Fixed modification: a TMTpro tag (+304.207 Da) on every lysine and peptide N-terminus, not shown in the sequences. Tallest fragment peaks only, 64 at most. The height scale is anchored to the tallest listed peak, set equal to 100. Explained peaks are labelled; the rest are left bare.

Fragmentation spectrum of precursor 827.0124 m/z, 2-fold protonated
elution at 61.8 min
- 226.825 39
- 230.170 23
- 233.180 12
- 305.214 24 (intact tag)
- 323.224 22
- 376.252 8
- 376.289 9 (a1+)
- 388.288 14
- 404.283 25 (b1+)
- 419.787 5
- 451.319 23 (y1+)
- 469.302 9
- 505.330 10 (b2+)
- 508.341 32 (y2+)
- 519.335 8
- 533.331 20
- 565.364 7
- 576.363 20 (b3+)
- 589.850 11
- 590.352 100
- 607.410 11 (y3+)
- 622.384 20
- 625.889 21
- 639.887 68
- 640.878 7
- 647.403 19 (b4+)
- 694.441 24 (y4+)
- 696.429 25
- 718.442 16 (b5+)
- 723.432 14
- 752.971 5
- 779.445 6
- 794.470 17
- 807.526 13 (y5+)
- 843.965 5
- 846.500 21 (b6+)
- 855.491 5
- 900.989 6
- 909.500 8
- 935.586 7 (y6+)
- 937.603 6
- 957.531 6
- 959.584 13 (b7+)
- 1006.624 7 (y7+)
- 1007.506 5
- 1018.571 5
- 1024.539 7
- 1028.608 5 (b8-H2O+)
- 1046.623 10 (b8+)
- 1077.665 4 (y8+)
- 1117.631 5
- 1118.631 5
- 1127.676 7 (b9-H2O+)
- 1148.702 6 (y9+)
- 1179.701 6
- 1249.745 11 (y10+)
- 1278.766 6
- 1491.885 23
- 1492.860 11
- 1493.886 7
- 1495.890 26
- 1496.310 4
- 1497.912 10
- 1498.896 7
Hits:
  VTAAAQLSVGK [firm, 99%]
PTMs: only the fixed ones; Precursor mass error: -0.9 ppm; Matched intensity: 34%; Cleavages seen: 10 of 10; Protein match: Maltoporin (lamB, Q6MNL8); Taxon: Bdellovibrio bacteriovorus; Residues whose order the peaks leave open: none

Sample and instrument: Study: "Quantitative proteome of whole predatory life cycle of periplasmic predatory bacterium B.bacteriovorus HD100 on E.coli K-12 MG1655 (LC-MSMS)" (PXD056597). Species of origin: Bdellovibrio bacteriovorus HD100. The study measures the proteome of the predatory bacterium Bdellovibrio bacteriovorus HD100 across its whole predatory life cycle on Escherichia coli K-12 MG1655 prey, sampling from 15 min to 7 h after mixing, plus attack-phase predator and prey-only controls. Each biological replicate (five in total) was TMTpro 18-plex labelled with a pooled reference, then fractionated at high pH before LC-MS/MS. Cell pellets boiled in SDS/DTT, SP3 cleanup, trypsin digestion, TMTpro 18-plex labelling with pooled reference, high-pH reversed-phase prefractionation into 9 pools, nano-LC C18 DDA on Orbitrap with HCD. The proteins were cleaved with trypsin. Instrument used: Orbitrap Fusion Lumos.